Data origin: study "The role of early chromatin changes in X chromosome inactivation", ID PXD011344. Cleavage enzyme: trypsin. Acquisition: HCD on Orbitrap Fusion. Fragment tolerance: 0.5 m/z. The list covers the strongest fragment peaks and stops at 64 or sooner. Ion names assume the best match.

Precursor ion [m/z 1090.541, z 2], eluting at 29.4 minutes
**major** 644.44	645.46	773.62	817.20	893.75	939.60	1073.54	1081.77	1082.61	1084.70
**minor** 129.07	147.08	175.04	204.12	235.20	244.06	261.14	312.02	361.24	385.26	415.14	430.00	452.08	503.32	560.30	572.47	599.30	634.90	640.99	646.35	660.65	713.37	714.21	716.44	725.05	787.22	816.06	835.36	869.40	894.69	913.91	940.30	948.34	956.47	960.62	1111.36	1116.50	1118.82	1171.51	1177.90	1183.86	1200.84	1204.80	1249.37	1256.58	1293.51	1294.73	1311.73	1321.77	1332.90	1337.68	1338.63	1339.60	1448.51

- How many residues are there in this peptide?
  Number of residues: 19.

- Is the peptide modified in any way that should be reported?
  Nope.

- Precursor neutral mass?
  Applying (m/z − 1.00728) × 2 yields 2179.067 Da.

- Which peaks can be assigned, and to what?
  147.08	y1
261.14	y2
503.32	y4
713.37	y6
956.47	y8
1183.86	y10
1311.73	y11
725.05	y12^2+
773.62	y13^2+
817.20	y14^2+
1111.36	b10
960.62	b17^2+
129.07	y1-H2O
244.06	y2-NH3
599.30	y5-NH3
939.60	y8-NH3
312.02	b3-H2O
415.14	b4-H2O
1293.51	b12-H2O
869.40	b8 or y7
1081.77	p-H2O^2+

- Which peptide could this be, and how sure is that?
  - ESLCDSPHQNLSRPLLENK | high, 99%

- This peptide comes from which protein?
  U2 snRNP-associated SURP motif-containing protein (U2surp, Q6NV83), residues 62 to 80.

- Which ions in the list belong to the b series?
  b10 and b17.

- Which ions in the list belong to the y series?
  y1, y2, y4, y6, y8, y10, y11, y12, y13 and y14.

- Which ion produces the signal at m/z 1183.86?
  Ion y10 is the peak at m/z 1183.86: the last 10 residues (NLSRPLLENK), charge 1+.